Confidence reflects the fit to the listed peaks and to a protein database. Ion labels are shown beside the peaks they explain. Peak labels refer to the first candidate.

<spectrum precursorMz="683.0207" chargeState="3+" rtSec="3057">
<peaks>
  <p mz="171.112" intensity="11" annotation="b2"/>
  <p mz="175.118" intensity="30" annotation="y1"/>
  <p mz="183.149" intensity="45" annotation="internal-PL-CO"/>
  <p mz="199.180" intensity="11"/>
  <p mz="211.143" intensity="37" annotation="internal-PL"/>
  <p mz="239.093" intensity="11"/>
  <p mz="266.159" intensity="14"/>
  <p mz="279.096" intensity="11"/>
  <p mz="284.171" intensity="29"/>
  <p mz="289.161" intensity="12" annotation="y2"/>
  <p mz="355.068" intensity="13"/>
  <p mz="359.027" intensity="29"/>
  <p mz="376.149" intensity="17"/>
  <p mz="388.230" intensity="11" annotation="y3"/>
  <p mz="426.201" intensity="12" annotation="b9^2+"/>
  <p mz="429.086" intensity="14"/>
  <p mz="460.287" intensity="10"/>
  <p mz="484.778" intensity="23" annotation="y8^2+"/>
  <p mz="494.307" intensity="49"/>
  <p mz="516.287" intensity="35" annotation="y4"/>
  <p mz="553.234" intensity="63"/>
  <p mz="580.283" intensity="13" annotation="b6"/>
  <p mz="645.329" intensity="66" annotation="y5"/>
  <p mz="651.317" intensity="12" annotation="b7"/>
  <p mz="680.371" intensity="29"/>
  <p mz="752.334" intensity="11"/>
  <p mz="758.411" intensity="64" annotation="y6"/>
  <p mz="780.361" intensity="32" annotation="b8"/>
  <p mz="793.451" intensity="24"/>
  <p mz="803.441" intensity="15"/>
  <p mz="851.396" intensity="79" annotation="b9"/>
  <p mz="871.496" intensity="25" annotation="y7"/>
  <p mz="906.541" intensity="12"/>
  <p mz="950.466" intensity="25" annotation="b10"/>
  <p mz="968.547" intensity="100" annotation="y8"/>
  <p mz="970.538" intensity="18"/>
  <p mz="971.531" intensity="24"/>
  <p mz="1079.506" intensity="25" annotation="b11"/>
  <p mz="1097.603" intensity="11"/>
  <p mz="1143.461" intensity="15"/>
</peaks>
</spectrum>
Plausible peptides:
  VAQGHSAEAVEPLIEQVNR [0.99]
Precursor mass error: -4.5 ppm | Matched intensity: 60% | Backbone bonds with an ion: 14 of 18 | From protein: DUF5667 domain-containing protein (NITMOv2_1023, A0A0K2G948) | Species: Nitrospira moscoviensis | Neutral mass: 2046.040 Da | Residues whose order the peaks leave open: V1-A2, Q3-S6
Looks chimeric with: HDTQAPYDGSALIADPIHK (3+, m/z 683.67): y2 284.171, y4 494.307, b5 553.234, y6 680.371, y7 793.451, y8 906.541, b11 1143.461

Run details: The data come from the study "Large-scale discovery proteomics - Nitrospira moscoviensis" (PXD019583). Taxon: Nitrospira moscoviensis. Conditions of this sample: run type: fraction series; strain: M-1; genome: NZ_CP011801.1; material: cells; medium: NOB mineral salts medium with nitrite; setting: membrane bioreactor, steady state; extract: soluble protein fraction, high pH reversed-phase fractionated; fraction: high pH fraction 3. The peptides result from digestion with trypsin. Mass spectrometer: Q Exactive.